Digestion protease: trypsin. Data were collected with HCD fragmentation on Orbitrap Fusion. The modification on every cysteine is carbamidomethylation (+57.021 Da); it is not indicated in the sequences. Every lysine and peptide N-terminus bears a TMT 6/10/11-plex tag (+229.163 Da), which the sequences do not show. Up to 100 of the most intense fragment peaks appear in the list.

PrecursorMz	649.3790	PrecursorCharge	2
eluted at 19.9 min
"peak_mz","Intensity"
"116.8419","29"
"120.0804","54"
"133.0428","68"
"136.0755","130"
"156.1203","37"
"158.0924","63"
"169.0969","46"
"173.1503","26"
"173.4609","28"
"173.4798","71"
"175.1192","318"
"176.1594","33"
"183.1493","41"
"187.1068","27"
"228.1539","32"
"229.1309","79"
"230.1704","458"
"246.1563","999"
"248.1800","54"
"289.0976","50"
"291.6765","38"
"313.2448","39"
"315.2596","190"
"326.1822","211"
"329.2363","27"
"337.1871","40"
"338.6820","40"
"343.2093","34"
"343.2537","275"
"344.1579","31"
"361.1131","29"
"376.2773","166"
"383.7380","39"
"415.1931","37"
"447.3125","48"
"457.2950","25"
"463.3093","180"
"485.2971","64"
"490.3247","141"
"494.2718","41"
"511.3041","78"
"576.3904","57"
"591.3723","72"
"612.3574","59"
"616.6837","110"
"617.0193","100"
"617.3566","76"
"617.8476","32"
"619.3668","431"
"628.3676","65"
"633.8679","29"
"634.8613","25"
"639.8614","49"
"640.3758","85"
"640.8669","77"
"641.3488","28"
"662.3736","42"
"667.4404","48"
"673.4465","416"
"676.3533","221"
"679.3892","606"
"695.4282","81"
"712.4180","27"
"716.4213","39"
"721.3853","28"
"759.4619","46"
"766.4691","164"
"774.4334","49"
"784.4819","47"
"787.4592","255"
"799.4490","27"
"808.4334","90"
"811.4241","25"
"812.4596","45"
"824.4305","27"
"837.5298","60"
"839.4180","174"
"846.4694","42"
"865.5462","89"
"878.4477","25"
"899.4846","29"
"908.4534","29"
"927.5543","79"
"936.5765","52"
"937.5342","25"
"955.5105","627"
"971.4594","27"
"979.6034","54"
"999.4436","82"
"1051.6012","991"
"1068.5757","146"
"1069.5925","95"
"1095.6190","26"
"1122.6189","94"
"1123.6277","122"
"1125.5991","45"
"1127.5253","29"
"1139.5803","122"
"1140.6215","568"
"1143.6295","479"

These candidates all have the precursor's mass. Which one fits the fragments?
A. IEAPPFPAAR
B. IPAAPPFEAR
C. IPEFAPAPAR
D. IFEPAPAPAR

(D)

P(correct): 0.99
Marked peaks:
  175.1192 y1
  246.1563 y2
  343.2093 y3
  511.3041 y5
  291.6765 y6(2+)
  679.3892 y7
  808.4334 y8
  955.5105 y9
  343.2537 b1
  490.3247 b2
  619.3668 b3
  716.4213 b4
  787.4592 b5
  1123.6277 b9
  158.0924 y1-17
  229.1309 y2-17
  326.1822 y3-17
  494.2718 y5-17
  937.5342 b7-18
  315.2596 a1
  591.3723 a3
  759.4619 a5
  640.3758 precursor-18(2+)
  640.8669 precursor-17(2+)
  169.0969 internal-PA
  337.1871 internal-PAPA
  120.0804 immonium F
  230.1704 whole tag